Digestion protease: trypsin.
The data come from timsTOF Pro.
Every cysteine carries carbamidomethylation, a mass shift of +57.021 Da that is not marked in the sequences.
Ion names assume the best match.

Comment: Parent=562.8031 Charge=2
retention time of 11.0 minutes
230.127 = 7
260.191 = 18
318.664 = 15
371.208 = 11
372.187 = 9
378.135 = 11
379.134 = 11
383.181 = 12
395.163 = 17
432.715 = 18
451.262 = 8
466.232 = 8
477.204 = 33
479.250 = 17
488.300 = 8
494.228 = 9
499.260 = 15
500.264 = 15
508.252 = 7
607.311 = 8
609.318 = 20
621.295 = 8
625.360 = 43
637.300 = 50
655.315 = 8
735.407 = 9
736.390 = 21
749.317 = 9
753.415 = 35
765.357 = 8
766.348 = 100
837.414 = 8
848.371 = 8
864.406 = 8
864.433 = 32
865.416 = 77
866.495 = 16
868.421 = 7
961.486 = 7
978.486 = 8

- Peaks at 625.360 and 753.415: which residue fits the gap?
  Observed 128.055, residue mass 128.059, matched to glutamine (Q).

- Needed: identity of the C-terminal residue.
  K, that is, lysine.

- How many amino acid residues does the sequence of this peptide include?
  A total of 9 residues.

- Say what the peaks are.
  y_2 +IK = 260.191, y_4 +EV = 488.300, y_5 +H = 625.360, y_6 +Q = 753.415, y_7 +I = 866.495, b_3 +[Gln->pyro-Glu]-QFI = 372.187, b_5 +QH = 637.300, b_6 +E = 766.348, b_7 +V = 865.416, b_8 +I = 978.486, y_6-18 = 735.407, y_6-17 = 736.390, b_6-17 = 749.317, b_7-17 = 848.371, a_7 = 837.414, int. QHE = 395.163, int. QHEV = 494.228

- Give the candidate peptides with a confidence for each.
    [Gln->pyro-Glu]-QFIQHEVIK - almost certain, 99%